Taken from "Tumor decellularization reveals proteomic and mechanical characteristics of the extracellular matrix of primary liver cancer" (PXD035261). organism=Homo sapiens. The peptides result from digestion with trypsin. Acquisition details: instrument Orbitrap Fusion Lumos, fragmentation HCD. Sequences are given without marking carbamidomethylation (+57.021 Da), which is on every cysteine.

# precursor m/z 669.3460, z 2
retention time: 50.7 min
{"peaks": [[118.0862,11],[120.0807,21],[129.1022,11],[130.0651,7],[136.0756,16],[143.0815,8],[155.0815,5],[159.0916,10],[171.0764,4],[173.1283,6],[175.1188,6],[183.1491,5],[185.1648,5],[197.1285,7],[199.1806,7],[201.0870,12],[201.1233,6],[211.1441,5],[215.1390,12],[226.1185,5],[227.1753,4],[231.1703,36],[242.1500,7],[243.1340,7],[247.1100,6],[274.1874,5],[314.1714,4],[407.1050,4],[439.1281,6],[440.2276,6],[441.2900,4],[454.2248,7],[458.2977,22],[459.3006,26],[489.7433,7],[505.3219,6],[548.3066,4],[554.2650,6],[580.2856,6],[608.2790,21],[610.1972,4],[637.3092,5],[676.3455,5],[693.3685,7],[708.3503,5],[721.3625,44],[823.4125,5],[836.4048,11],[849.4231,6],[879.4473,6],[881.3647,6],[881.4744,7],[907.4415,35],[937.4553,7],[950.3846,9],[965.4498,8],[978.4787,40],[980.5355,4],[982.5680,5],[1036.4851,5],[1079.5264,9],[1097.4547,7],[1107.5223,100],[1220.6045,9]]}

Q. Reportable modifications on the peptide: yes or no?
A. No.

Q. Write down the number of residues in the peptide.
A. 12 residues long.

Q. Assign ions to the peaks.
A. 118.0862 y1 +V; 231.1703 y2 +L; 143.0815 b2 +AA; 608.2790 b6; 721.3625 b7 +L; 907.4415 b8 +W; 454.2248 b8 2+; 978.4787 b9 +A; 489.7433 b9 2+; 1107.5223 b10 +E; 554.2650 b10 2+; 1220.6045 b11 +L; 580.2856 a6; 693.3685 a7; 879.4473 a8; 1079.5264 a10; 201.0870 int AE; 215.1390 int EL-CO; 243.1340 int EL; 314.1714 int AEL; 159.0916 imm W

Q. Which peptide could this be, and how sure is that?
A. AAEQAHLWAELV (confidence 0.99)

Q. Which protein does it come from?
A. Clathrin heavy chain 2 (CLTCL1, P53675), residues 1351 to 1362; it is shared, with other genes numbering 1.

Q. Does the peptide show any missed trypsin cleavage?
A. Zero missed sites.

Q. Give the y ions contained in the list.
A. y1 and y2.